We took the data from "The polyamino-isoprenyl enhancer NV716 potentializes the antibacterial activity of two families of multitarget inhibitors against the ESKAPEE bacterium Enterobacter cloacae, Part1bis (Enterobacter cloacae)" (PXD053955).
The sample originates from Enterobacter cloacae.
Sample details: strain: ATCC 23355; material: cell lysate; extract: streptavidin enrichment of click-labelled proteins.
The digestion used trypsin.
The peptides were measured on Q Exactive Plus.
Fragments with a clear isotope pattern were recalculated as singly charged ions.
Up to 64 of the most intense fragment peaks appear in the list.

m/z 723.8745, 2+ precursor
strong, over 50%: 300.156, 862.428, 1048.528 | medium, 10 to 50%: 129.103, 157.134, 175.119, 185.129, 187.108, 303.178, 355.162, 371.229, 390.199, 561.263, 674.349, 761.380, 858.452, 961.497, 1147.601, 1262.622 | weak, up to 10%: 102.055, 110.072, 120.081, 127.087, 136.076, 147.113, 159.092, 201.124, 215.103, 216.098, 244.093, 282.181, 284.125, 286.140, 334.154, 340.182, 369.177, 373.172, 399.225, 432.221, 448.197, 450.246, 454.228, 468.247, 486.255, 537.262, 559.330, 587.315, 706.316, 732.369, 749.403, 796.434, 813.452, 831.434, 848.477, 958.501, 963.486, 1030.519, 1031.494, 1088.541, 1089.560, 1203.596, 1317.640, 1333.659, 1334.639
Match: IADVSVTSLEEQR (tentative); else IADVSVTSIEEQR (tentative)
Measured neutral mass: 1445.734 Da
Fragment matches for the leading candidate:
1048.528 y9
862.428 y7
300.156 b3
961.497 y8
761.380 y6
1262.622 y11
185.129 b2
371.229 a4
187.108 VS internal
1147.601 y10
157.134 a2
561.263 y4
303.178 y2
175.119 y1
674.349 y5
468.247 b5-H2O
432.221 y3
486.255 b5
1333.659 y12
399.225 b4
373.172 ADVS internal
286.140 ADV internal
1030.519 y9-H2O
201.124 VT internal
102.055 imm. E
215.103 DV internal
1031.494 y9-NH3